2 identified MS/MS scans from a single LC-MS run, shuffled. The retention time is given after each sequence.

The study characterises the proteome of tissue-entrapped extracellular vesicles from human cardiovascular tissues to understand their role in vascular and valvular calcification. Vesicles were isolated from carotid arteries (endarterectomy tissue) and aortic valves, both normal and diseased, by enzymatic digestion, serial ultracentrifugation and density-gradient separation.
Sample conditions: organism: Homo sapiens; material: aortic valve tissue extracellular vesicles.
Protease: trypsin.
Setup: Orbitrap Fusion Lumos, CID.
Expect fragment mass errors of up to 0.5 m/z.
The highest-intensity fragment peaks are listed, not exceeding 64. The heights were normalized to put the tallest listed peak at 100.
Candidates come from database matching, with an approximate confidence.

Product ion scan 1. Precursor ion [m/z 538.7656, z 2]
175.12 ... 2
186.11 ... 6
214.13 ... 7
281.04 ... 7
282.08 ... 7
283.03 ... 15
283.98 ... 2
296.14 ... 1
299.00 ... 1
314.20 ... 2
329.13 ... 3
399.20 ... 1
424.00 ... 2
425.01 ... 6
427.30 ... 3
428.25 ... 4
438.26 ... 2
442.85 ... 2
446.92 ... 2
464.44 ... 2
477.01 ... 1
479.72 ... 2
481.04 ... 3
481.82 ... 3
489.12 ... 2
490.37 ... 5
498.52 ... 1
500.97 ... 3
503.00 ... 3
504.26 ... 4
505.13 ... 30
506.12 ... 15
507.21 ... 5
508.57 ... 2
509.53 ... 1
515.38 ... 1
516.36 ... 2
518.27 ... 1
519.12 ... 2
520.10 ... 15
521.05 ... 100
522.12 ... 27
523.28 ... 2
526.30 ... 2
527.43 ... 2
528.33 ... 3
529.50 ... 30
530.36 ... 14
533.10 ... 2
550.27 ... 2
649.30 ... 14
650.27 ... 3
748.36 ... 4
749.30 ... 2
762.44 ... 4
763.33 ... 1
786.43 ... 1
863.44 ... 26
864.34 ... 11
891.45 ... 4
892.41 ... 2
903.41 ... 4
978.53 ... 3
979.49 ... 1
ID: NVDVETQSGK
Estimated probability: 99%
Annotated peaks: 529.50 -> parent-H2O++, 863.44 -> y8, 520.10 -> y5, 649.30 -> y6, 864.34 -> y8 M+1, 214.13 -> b2, 748.36 -> y7, 428.25 -> b4, 481.82 -> y9++, 329.13 -> b3, 650.27 -> y6 M+1, 749.30 -> y7 M+1
Retention time: 8.2 min

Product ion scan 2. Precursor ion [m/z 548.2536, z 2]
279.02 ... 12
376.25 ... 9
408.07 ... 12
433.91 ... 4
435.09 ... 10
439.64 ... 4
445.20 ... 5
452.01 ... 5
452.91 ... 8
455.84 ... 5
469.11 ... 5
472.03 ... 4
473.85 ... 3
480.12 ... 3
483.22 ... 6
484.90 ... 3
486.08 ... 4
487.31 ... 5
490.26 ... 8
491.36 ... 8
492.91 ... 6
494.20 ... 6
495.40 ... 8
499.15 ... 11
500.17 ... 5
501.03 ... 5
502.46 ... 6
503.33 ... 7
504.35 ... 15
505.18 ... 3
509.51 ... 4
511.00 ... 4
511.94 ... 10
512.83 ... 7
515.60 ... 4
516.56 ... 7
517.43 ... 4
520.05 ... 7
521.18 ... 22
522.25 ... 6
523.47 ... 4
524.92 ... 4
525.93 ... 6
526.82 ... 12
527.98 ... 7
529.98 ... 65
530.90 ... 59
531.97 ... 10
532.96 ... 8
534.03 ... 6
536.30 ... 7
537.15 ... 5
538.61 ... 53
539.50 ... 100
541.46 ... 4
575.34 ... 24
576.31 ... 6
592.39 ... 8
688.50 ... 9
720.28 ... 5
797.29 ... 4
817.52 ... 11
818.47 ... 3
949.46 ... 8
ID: DM[Dioxidation]EIAQTQK
Estimated probability: 85%
Annotated peaks: 539.50 -> parent-H2O++, 575.34 -> y5, 521.18 -> b4, 504.35 -> y4, 279.02 -> b2, 408.07 -> b3, 817.52 -> y7, 688.50 -> y6, 376.25 -> y3, 592.39 -> b5, 949.46 -> b8, 522.25 -> b4 M+1, 576.31 -> y5 M+1, 720.28 -> b6, 487.31 -> y4-NH3, 505.18 -> y4 M+1, 818.47 -> y7 M+1
Retention time: 9.4 min